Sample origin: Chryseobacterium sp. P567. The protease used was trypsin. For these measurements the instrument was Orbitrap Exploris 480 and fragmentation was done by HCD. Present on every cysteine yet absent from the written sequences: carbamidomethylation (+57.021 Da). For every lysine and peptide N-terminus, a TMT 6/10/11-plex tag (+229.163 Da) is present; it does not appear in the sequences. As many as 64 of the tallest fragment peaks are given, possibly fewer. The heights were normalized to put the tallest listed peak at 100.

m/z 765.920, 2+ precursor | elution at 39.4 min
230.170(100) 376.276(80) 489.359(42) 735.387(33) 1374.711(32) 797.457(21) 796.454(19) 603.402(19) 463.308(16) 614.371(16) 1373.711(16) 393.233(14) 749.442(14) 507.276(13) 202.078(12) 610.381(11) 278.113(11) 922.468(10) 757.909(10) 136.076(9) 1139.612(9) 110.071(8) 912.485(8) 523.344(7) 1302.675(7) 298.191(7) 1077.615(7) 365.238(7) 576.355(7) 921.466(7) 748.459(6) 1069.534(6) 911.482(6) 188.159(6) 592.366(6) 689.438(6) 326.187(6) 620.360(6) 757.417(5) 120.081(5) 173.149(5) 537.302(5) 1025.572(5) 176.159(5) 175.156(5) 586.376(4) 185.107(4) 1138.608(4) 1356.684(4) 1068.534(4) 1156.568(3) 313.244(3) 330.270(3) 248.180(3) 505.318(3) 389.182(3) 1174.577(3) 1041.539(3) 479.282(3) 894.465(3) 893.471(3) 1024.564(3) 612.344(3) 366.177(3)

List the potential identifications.
YNLDWFSK
Confidence: very strong, 99%

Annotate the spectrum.
Imm-F: 120.081
Imm-Y: 136.076
intact tag: 230.170
a1: 365.238
y1: 376.276
b1: 393.233
y2: 463.308
a2: 479.282
b2: 507.276
a3: 592.366
y3: 610.381
b3: 620.360
b4: 735.387
y4: 796.454
y5-H2O: 893.471
y5: 911.482
b5: 921.466
y6: 1024.564
b6: 1068.534
y7: 1138.608

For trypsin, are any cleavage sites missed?
Missed cleavages: none.

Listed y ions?
y1, y2, y3, y4, y5, y6 and y7.